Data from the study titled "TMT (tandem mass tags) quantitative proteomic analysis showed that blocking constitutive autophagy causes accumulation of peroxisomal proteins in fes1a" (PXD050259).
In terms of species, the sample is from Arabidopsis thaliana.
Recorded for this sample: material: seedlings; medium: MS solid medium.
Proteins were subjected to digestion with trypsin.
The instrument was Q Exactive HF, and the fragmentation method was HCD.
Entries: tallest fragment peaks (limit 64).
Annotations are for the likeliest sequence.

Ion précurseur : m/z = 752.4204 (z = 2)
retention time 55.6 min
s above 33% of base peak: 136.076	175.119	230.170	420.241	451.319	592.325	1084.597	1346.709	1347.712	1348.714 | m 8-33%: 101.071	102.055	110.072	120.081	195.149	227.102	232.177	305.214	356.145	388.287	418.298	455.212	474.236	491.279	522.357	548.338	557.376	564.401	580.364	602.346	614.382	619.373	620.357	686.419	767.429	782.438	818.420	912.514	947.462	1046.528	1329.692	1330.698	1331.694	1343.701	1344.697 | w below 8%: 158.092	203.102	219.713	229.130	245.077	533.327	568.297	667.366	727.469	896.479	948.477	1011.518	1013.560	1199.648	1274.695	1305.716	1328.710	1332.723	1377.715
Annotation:
y1 +R 175.119
y5 557.376
y6 +E 686.419
y8 +PE 912.514
y9 +T 1013.560
y10 +A 1084.597
b1 +[+304.2071]-D 420.241
b2 +A 491.279
b3 +T 592.325
b5 +PE 818.420
b6 +E 947.462
b7 +V 1046.528
y1-NH3 158.092
y2-NH3 229.130
internal PEE 356.145
internal PEEV 455.212
internal PEEVL 568.297
internal PEEVLV 667.366
E immonium 102.055
tag ion 305.214
Peptide candidates: {"[+304.2071]-DATPEEVLVAR": "99%"}
Modified residues: a TMTpro tag on the N-terminus | Chemical formula: C59[13C]7H111N15[15N]2O22 | Calculated mass: 1502.8265 Da | Precursor mass error: -0.2 ppm | Backbone bonds with an ion: 7 of 10 | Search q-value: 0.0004 | Observed mass: 1502.826 Da